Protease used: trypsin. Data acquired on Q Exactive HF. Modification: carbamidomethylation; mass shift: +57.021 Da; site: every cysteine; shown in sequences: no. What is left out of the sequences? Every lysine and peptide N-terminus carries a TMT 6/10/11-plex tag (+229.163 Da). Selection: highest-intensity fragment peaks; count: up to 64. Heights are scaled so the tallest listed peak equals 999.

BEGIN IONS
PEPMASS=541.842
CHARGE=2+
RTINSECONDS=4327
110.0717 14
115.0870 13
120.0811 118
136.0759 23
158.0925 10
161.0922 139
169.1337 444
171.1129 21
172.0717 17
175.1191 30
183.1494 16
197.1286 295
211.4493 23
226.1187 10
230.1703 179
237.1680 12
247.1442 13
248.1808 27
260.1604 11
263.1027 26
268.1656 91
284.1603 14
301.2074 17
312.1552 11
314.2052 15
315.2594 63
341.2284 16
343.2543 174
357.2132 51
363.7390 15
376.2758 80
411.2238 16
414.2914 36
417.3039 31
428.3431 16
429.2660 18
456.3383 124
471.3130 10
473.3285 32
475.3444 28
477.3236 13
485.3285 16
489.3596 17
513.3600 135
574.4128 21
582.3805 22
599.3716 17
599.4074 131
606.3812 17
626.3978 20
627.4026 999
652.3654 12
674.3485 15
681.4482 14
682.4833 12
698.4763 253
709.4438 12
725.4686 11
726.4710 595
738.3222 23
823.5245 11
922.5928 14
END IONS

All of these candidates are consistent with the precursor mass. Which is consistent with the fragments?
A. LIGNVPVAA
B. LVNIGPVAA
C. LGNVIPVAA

A
Matched b and y ions per candidate: 10 for A, 7 for B and 7 for C.

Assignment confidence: very strong
Annotated peaks: 161.0922 = y2, 169.1337 = internal VP-CO, 171.1129 = internal IG, 172.0717 = internal GN, 197.1286 = internal VP, 230.1703 = tag ion, 260.1604 = y3, 268.1656 = internal PVA, 315.2594 = a1, 343.2543 = b1, 357.2132 = y4, 428.3431 = a2, 456.3383 = b2, 513.3600 = b3, 599.4074 = a4, 627.4026 = b4, 698.4763 = a5, 709.4438 = b5-NH3, 726.4710 = b5, 823.5245 = b6, 922.5928 = b7